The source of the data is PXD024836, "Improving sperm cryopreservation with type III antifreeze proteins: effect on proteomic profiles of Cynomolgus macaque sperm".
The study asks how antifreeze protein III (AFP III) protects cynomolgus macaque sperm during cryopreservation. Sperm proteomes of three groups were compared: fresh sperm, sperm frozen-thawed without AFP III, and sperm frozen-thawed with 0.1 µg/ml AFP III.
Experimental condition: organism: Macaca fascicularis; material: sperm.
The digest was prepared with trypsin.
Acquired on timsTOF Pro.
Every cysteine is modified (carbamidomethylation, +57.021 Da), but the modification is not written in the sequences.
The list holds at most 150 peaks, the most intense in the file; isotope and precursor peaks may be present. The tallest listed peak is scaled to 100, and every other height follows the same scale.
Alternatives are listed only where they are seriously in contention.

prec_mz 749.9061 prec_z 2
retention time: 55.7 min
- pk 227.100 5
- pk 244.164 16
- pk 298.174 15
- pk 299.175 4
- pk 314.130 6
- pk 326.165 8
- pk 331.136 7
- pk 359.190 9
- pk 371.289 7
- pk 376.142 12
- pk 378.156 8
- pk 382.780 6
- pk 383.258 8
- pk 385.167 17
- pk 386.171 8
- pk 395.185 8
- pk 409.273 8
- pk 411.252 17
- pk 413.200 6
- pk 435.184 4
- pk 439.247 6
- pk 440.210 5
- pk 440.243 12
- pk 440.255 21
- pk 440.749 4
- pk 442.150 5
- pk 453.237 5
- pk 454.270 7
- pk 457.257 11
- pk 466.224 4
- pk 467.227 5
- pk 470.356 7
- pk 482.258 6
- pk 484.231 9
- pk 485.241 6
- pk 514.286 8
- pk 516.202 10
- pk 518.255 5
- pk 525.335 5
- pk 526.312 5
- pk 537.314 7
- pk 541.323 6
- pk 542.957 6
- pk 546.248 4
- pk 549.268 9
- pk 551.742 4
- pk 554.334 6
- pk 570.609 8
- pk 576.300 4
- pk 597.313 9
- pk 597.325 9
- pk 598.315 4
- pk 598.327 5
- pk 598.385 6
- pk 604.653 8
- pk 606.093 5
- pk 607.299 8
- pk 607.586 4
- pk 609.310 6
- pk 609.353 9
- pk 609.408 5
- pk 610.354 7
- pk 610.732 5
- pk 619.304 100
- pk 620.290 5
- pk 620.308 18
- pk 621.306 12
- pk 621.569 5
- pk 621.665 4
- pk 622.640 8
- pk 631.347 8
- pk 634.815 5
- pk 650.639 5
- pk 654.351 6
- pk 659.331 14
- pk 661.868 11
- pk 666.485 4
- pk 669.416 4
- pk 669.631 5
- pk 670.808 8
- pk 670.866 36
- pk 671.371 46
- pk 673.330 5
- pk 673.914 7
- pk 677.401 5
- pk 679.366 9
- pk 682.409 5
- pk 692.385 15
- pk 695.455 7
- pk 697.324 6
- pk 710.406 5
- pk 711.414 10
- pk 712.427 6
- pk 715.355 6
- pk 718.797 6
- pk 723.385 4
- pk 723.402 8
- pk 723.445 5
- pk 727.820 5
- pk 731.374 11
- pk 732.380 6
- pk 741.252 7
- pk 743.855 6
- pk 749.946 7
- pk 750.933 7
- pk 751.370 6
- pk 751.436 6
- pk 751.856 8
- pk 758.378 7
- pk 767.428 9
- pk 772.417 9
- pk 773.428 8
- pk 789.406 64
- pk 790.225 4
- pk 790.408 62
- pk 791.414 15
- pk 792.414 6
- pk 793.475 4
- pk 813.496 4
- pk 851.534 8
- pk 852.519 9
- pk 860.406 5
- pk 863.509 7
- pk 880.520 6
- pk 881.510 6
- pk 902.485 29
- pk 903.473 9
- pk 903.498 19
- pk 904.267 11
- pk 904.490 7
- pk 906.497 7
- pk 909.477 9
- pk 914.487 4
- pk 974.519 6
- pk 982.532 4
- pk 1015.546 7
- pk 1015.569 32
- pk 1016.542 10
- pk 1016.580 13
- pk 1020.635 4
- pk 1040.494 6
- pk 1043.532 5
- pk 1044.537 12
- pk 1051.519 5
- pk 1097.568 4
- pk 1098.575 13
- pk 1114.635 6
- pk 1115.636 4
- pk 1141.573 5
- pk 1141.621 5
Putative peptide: ASPEVLLGIPYDPK
Estimated probability: 99%
Alternatives: nothing close
Elemental formula: C70H111N15O21 | Mass error: -6.8 ppm | Cleavages seen: 9 of 13 | Cleavage: one end was not made by the enzyme | Order not shown by the fragments: A1-S2, P3-E4, P10-Y11, P13-K14
Fragment ions:
| m/z | ion |
|---|---|
| 619.304 | y5 |
| 789.406 | y7 |
| 790.408 | y7 isotope |
| 671.371 | y12 2+ isotope |
| 670.866 | y12 2+ |
| 1015.569 | y9 |
| 902.485 | y8 |
| 620.308 | y5 isotope |
| 385.167 | b4 |
| 244.164 | y2 |
| 791.414 | y7 2nd isotope |
| 692.385 | b7-H2O |
| 1016.580 | y9 isotope |
| 621.306 | y5 2nd isotope |
| 661.868 | y12-H2O 2+ |
| 359.190 | y3 |
| 609.353 | internal PEVLLG |
| 597.325 | b6 |
| 484.231 | b5 |
| 767.428 | b8 |
| 386.171 | b4 isotope |
| 326.165 | internal PEV |
| 610.354 | internal PEVLLG isotope |
| 715.355 | y6-NH3 |
| 792.414 | y7 3rd isotope |
| 880.520 | b9 |
| 1114.635 | y10 |
| 413.200 | internal SPEV |
| 314.130 | internal SPE |
| 598.327 | b6 isotope |
| 682.409 | a7 |
| 710.406 | b7 |
| 1115.636 | y10 isotope |
| 466.224 | b5-H2O |